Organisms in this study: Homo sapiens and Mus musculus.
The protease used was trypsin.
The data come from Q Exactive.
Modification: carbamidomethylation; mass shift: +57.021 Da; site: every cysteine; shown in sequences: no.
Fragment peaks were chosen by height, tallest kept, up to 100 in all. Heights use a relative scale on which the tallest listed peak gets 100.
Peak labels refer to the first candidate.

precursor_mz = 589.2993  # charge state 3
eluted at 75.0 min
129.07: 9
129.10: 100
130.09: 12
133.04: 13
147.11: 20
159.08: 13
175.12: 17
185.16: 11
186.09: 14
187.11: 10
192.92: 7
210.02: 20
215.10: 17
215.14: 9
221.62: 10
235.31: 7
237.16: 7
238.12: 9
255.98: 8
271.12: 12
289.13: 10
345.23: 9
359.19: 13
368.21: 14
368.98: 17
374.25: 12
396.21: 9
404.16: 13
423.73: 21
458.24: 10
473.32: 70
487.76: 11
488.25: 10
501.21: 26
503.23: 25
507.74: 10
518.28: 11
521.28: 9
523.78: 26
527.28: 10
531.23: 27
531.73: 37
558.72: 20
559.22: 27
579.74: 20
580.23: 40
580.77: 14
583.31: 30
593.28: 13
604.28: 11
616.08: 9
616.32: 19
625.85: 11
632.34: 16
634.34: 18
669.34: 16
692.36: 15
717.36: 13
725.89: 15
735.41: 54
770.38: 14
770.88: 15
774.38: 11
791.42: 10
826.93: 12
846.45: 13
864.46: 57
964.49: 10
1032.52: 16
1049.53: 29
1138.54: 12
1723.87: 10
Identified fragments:
y(1) 147.11
y(3) 374.25
y(4) 473.32
y(4)^2 237.16
y(6) 735.41
y(6)^2 368.21
y(7) 864.46
y(9) 1049.53
y(11)^2 632.34
b(2) 289.13
b(3) 404.16
b(4) 503.23
b(5) 616.32
b(6) 717.36
b(6)^2 359.19
b(7) 774.38
y(1)-H2O 129.10
y(1)-NH3 130.09
y(7)-H2O 846.45
y(7)-H2O^2 423.73
y(8)-H2O^2 487.76
y(8)-NH3^2 488.25
y(9)-NH3 1032.52
b(2)-H2O 271.12
b(10)-H2O^2 580.77
a(1) 133.04
precursor-H2O^3 583.31
internal-TG 159.08
internal-GQ 186.09
internal-DV-CO 187.11
internal-DV 215.10
internal-LT 215.14
Ranking:
- CKDVLTGQEFDVRAK (high)
Mods: only the fixed ones | Measured neutral mass: 1764.876 Da | Order not shown by the fragments: C1-K2, F10-D11, R13-A14